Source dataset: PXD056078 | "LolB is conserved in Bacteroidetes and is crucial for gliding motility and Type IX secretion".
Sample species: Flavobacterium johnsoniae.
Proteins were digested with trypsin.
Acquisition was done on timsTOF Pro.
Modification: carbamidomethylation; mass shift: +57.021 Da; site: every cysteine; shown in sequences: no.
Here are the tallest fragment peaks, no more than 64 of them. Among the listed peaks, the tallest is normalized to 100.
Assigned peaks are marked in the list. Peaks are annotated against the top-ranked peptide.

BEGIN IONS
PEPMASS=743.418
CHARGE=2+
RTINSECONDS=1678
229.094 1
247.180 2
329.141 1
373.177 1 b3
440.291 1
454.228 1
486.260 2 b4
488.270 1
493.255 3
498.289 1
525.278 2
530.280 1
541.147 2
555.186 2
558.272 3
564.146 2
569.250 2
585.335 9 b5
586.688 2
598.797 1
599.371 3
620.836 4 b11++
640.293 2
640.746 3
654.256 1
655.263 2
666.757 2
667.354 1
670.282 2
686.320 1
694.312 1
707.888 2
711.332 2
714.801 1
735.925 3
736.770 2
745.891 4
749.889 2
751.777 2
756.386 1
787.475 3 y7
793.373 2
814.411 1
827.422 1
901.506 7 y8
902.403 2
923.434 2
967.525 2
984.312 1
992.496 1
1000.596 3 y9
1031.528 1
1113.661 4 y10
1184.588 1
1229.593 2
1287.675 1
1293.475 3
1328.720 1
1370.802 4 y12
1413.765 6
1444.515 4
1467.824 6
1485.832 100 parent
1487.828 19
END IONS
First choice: DKELVNNSLQVVK (90%)
PTMs: none
Chemical formula: C64H112N18O22
Calculated mass: 1484.8199 Da
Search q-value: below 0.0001